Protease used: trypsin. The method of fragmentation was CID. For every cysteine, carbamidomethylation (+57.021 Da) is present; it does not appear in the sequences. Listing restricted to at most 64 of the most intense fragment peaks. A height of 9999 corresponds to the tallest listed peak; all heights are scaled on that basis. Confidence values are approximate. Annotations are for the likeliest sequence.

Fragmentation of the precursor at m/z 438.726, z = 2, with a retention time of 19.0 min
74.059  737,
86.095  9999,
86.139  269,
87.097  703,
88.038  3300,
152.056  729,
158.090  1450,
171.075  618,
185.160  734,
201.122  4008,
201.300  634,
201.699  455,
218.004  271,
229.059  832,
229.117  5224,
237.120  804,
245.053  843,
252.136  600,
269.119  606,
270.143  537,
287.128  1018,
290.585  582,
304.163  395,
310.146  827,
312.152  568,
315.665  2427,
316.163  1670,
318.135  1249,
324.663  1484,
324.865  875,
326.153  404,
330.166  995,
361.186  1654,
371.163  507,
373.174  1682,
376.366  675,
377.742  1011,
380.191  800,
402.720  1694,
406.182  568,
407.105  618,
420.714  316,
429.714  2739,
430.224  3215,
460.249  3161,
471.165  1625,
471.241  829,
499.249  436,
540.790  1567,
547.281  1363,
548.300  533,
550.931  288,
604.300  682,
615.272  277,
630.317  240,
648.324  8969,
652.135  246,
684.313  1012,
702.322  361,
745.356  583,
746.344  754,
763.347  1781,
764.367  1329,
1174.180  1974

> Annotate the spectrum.
304.163 (y2), 361.186 (y3), 460.249 (y4), 547.281 (y5), 648.324 (y6), 324.663 (y6++), 763.347 (y7), 229.117 (b2), 330.166 (b3), 702.322 (b7), 158.090 (y1-NH3), 287.128 (y2-NH3), 630.317 (y6-H2O), 315.665 (y6-H2O++), 745.356 (y7-H2O), 746.344 (y7-NH3), 373.174 (y7-H2O++), 312.152 (b3-H2O), 684.313 (b7-H2O), 201.122 (a2), 429.714 (precursor-H2O++), 74.059 (imm(T)), 86.095 (imm(L/I)), 88.038 (imm(D)), 87.097 (imm(L/I) 13C)

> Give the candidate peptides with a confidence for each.
LDTSVGER (very strong, 99%)

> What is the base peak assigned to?
The ion observed at m/z 86.095 is imm(L/I). It represents the immonium ion of leucine or isoleucine.